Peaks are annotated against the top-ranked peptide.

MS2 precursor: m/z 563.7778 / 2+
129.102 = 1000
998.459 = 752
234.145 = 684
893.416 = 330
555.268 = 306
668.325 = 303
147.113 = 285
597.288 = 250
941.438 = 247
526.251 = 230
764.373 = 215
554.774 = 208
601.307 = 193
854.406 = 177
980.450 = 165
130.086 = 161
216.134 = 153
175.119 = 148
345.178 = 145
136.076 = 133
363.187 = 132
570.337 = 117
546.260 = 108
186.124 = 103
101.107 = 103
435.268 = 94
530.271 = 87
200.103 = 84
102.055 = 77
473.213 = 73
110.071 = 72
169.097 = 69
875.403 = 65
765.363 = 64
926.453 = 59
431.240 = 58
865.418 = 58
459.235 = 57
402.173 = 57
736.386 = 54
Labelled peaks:
101.107,a1
102.055,imm E
129.102,y1-H2O
130.086,y1-NH3
136.076,imm Y
147.113,y1
169.097,b2-NH3
186.124,b2
216.134,y2-H2O
234.145,y2
345.178,y3-H2O
363.187,y3
431.240,a4
459.235,b4
526.251,y4
530.271,b5
554.774,parent-H2O++
555.268,parent-NH3++
597.288,y5
601.307,b6
668.325,y6
764.373,b7
854.406,y7
865.418,a8
875.403,b8-H2O
893.416,b8
941.438,y8
980.450,b9
998.459,y9
Plausible peptides:
- KGSWAAYESK, 0.90
Modifications: none
Formula: C51H75N13O16
Mass error: -3.9 ppm
Explained intensity: 88%
Bond coverage: 9 of 9
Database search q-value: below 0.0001
From protein: PfkB domain protein (Amuc_0075, B2ULD1)
Species: Akkermansia muciniphila
Observed mass: 1125.541 Da

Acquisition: In terms of species, the sample is from Akkermansia muciniphila ATCC BAA-835. Digestion protease: trypsin. For these measurements the instrument was Orbitrap Exploris 480 and fragmentation was done by HCD.